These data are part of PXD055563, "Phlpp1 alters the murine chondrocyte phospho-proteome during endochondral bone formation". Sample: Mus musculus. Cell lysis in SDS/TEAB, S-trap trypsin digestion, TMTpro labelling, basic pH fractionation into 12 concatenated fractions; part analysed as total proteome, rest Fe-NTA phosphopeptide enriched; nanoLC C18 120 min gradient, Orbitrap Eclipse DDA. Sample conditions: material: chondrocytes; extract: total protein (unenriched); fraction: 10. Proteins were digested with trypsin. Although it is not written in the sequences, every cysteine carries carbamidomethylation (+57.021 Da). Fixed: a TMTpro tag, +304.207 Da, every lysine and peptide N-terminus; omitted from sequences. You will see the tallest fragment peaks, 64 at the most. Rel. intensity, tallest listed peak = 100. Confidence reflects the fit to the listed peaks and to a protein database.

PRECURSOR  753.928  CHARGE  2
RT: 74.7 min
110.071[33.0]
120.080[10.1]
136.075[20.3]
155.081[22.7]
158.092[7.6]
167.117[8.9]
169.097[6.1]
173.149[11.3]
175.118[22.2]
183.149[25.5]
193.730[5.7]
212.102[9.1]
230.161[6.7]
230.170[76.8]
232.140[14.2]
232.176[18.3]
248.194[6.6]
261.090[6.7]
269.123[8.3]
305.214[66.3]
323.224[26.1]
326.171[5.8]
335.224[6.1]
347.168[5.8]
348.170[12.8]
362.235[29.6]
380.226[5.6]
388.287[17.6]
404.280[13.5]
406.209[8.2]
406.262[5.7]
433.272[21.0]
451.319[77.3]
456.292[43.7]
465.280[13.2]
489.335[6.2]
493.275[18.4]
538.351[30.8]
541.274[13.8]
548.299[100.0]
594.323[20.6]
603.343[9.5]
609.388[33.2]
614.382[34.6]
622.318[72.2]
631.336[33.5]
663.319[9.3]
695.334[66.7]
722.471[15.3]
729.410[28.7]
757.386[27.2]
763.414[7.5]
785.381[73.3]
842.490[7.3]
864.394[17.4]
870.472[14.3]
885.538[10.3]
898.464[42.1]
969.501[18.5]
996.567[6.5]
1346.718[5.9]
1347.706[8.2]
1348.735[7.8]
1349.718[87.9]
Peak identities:
m/z 136.075: imm Y
m/z 305.214: cleaved tag
m/z 362.235: b1
m/z 451.319: y1
m/z 465.280: a2
m/z 493.275: b2
m/z 538.351: y2
m/z 594.323: a3
m/z 609.388: y3
m/z 622.318: b3
m/z 722.471: y4
m/z 757.386: a4
m/z 785.381: b4
m/z 870.472: a5
m/z 885.538: y5
m/z 898.464: b5
m/z 969.501: b6
m/z 996.567: y6-H2O
Assignment: GMEYLASK (99%)
Modified residues: only the fixed ones
Calculated mass: 1505.8409 Da
Share of listed intensity explained: 39%
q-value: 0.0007
Protein: Fibroblast growth factor receptor 1 (Fgfr1, P16092)
Organism: Mus musculus